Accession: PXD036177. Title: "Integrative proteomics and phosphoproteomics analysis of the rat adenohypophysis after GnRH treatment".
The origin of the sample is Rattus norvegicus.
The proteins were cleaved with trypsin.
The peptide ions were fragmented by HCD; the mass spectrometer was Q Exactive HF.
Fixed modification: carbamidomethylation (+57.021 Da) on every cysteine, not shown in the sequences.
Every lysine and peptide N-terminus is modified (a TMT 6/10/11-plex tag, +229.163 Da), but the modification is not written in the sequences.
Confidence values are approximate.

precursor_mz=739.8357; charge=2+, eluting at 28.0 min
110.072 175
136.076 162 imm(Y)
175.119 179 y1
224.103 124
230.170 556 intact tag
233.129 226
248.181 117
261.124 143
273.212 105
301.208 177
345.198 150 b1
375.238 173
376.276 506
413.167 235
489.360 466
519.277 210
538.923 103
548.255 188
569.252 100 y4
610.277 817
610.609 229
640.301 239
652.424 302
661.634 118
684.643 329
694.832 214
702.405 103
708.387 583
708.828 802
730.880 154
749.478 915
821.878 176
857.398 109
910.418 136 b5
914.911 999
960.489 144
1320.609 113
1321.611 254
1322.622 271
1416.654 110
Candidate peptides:
* DYICEYCAR (prob. 0.90)
Elemental formula: C60[13C]4H96N15[15N]O20S2; Explained intensity: 11%; Neutral mass: 1477.657 Da